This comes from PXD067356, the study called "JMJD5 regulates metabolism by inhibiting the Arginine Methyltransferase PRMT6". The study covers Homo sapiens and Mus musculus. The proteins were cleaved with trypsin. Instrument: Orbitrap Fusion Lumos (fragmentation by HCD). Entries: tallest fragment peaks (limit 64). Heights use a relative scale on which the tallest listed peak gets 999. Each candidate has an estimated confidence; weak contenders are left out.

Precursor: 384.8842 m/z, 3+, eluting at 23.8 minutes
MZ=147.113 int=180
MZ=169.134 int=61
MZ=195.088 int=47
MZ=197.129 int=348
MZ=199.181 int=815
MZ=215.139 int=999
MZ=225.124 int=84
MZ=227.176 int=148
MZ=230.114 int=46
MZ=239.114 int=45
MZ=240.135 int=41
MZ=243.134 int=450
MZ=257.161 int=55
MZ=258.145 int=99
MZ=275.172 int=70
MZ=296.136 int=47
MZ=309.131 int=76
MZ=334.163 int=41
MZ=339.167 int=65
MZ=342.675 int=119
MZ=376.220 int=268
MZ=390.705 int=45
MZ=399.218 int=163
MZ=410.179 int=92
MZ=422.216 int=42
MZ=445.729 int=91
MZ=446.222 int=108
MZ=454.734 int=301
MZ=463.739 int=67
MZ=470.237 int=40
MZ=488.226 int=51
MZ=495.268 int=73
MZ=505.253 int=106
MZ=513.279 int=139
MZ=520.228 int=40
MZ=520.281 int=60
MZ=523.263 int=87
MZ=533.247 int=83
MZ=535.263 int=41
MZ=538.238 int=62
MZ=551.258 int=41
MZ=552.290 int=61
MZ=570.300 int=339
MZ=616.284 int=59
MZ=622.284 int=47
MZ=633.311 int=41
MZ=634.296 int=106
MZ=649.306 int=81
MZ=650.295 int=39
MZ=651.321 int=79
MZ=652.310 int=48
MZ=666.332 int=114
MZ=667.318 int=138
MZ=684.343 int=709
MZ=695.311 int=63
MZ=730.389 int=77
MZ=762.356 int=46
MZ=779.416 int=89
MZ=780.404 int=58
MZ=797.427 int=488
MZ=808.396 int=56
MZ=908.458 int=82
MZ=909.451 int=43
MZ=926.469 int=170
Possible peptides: {"LLELNGHTQK": 0.99}
Modified residues: none | Share of listed intensity explained: 77% | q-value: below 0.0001 | Source protein: WD repeat-containing protein 41 (WDR41, Q9HAD4) | Organism: Homo sapiens | Neutral mass: 1151.631 Da | Residues the ladder does not order: none
Fragment annotation:
m/z 147.113: y1
m/z 195.088: GH internal
m/z 199.181: a2
m/z 215.139: LE-CO internal
m/z 225.124: LE-H2O internal
m/z 227.176: b2
m/z 230.114: TQ internal
m/z 239.114: HT internal
m/z 243.134: LE internal
m/z 257.161: y2-H2O
m/z 258.145: y2-NH3
m/z 275.172: y2
m/z 296.136: GHT internal
m/z 309.131: NGH internal
m/z 334.163: y6-NH3²⁺
m/z 342.675: y6²⁺
m/z 376.220: y3
m/z 390.705: y7-NH3²⁺
m/z 399.218: y7²⁺
m/z 410.179: NGHT internal
m/z 422.216: LNGH internal
m/z 454.734: y8-H2O²⁺
m/z 463.739: y8²⁺
m/z 495.268: y4-H2O
m/z 513.279: y4
m/z 520.281: y9²⁺
m/z 552.290: y5-H2O
m/z 570.300: y5
m/z 666.332: y6-H2O
m/z 667.318: y6-NH3
m/z 684.343: y6
m/z 779.416: y7-H2O
m/z 780.404: y7-NH3
m/z 797.427: y7
m/z 908.458: y8-H2O
m/z 909.451: y8-NH3
m/z 926.469: y8